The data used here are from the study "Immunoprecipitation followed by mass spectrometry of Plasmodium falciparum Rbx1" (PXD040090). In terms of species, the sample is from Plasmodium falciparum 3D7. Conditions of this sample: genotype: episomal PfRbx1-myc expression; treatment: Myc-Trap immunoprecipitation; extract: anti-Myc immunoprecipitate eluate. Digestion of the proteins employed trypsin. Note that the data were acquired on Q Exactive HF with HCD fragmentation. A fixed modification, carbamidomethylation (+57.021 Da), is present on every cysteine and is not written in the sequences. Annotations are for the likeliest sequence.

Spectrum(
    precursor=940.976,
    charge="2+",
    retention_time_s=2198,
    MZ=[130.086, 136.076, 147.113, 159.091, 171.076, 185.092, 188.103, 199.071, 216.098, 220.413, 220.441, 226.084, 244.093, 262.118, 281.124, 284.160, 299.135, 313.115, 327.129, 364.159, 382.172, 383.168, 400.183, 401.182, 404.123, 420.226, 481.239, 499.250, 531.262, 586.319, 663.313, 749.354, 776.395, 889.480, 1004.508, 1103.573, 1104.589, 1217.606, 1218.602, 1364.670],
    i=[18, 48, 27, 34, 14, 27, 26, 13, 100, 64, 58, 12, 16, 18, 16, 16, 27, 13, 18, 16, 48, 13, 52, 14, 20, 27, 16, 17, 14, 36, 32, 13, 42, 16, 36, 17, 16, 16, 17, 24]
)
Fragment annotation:
y1 +K: 147.113
y3 +CI: 420.226
y5 +NE: 663.313
y6 +L: 776.395
y7 +I: 889.480
y8 +D: 1004.508
y9 +V: 1103.573
y10 +N: 1217.606
y11 +F: 1364.670
b2 +NT: 216.098
y1-NH3: 130.086
y4-H2O: 531.262
b2-NH3: 199.071
b3-H2O: 299.135
b4-H2O: 400.183
b5-H2O: 499.250
a2: 188.103
NE-H2O internal: 226.084
NE internal: 244.093
FN internal: 262.118
NEC internal: 404.123
y10+i: 1218.602
Peptide call: NTTTVFNVDILNECIK
Posterior probability: 99%
Intensity explained: 55% | Bond coverage: 10 of 15 | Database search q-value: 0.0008 | Taxon: Plasmodium falciparum | Order not fixed by the main ion series: N1-T2, T3-V5, N12-E13, C14-I15